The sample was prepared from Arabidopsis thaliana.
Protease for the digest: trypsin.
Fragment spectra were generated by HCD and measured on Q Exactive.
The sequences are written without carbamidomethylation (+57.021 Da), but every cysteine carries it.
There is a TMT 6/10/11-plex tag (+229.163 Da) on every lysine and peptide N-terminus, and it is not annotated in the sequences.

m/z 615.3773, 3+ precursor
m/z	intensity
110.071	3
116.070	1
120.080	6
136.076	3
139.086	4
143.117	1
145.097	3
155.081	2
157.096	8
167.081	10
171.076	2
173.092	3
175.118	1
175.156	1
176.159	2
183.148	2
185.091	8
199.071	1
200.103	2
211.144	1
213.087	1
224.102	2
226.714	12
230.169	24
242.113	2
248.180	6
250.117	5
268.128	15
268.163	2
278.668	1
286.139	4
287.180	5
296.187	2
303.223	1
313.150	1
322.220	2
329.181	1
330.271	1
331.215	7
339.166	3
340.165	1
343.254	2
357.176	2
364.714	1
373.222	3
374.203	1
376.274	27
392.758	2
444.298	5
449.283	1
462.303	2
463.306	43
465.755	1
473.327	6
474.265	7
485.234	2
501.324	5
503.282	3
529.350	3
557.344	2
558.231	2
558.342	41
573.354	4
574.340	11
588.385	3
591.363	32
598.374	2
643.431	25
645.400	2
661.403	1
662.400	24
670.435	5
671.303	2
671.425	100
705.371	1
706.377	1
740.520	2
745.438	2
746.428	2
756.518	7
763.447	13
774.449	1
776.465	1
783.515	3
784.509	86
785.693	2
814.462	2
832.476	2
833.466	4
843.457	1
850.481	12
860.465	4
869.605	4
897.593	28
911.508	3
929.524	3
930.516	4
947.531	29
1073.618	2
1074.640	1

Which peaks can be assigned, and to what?
145.097 internal TA-CO; 155.081 internal TA-H2O; 157.096 internal PS-CO; 167.081 internal PS-H2O; 173.092 internal TA; 183.148 internal LP-CO; 185.091 internal PS; 200.103 internal AQ; 211.144 internal LP; 230.169 tag ion; 268.128 internal PST-H2O; 286.139 internal PST; 287.180 y3-H2O++; 296.187 y3++; 303.223 a1; 331.215 b1; 357.176 internal PSTA; 373.222 y5-H2O++; 376.274 y1; 444.298 b2; 463.306 y2; 465.755 y7-NH3++; 473.327 a3; 474.265 y7++; 485.234 internal PSTAQ; 501.324 b3; 558.342 b4; 573.354 y3-H2O; 574.340 y3-NH3; 591.363 y3; 643.431 a5; 662.400 y4; 671.425 b5; 745.438 y5-H2O; 746.428 y5-NH3; 756.518 a6; 763.447 y5; 784.509 b6; 832.476 y6-H2O; 850.481 y6; 869.605 a7; 897.593 b7; 929.524 y7-H2O; 930.516 y7-H2O isotope; 947.531 y7

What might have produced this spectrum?
- TLGGILLPSTAQSK	0.99

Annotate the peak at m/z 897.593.
The peak at m/z 897.593 is assigned to b7, which represents the first 7 residues (TLGGILL), charge 1+.

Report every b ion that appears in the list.
b1, b2, b3, b4, b5, b6 and b7.

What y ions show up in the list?
y1, y2, y3, y4, y5, y6 and y7.